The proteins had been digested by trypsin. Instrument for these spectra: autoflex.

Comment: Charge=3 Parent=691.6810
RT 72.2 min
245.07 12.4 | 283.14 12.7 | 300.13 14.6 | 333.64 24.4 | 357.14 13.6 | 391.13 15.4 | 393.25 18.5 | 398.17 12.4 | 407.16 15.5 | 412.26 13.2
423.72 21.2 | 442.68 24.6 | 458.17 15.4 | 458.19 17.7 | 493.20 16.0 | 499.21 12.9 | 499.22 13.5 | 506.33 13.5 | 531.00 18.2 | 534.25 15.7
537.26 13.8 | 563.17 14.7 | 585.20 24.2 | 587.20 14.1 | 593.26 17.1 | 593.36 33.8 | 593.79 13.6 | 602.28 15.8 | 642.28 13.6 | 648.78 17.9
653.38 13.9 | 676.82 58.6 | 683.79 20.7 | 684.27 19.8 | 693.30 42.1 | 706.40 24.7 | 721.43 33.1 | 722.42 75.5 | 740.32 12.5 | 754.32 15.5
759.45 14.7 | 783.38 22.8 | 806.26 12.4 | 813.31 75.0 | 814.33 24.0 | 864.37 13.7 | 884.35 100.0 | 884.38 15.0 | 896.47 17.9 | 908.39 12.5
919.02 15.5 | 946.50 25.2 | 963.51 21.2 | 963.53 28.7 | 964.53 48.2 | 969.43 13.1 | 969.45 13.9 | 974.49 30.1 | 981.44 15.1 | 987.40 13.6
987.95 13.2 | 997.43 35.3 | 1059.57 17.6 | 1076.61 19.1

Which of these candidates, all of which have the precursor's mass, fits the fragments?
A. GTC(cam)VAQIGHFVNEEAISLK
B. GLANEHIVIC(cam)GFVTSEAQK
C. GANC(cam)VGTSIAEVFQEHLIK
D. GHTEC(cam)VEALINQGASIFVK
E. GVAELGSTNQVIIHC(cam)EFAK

D: GHTEC(cam)VEALINQGASIFVK.

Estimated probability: 99%
Matched peaks:
300.13  internal NQG
333.64  b6-18(2+)
391.13  internal TEC(cam)
393.25  y3
407.16  b7(2+)
412.26  internal ALIN
442.68  b8(2+)
499.22  b9(2+)
506.33  y4
585.20  b5
593.36  y5
676.82  b12(2+)
684.27  b6
721.43  y7
813.31  b7
884.35  b8
946.50  y9-17
963.53  y9
969.45  a9
997.43  b9
1059.57  y10-17
1076.61  y10